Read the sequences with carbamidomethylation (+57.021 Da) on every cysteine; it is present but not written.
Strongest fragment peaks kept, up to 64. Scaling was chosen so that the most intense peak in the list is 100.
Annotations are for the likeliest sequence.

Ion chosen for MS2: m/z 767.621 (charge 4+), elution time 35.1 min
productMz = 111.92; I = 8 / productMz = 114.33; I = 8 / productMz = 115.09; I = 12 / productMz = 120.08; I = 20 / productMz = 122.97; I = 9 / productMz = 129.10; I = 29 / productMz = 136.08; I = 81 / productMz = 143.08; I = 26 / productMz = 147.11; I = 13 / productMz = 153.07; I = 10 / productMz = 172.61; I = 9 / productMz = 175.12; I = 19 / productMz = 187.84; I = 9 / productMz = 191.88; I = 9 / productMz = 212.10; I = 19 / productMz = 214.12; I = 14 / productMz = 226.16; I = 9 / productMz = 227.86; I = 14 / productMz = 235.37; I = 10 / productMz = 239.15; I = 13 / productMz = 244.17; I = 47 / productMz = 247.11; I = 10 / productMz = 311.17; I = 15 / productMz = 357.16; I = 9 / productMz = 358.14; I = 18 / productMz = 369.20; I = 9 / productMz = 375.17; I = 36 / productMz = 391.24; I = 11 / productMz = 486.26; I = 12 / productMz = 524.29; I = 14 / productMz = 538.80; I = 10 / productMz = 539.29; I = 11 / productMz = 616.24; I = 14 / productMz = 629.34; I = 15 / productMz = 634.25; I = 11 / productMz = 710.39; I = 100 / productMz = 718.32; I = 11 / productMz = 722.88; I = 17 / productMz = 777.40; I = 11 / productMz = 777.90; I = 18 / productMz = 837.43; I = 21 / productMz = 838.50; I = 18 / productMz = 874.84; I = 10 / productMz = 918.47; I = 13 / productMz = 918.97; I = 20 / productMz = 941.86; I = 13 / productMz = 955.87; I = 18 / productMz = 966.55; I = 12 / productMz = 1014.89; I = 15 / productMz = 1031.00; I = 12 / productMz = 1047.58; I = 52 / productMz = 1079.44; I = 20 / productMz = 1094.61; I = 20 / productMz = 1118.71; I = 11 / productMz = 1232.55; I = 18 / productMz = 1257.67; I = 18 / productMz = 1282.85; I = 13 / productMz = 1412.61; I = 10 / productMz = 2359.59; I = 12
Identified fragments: 175.12 -> y1, 710.39 -> y7, 838.50 -> y8, 966.55 -> y9, 1094.61 -> y10, 1257.67 -> y11, 629.34 -> y11 2+, 918.47 -> y15 2+, 375.17 -> b3, 634.25 -> b6, 1232.55 -> b11, 539.29 -> y5-NH3, 777.90 -> y13-NH3 2+, 357.16 -> b3-H2O, 616.24 -> b6-H2O, 136.08 -> imm Y, 918.97 -> y15 2+ M+1
Hits:
1. ITCSGDLLDEQYTQWYQQKPGQGPVR - 90%
PTMs: only the fixed ones
Elemental formula: C134H203N37O44S
Explained intensity: 41%
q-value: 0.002
Observed mass: 3066.455 Da

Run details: Digestion protease: trypsin. What were the spectra measured on? Q Exactive.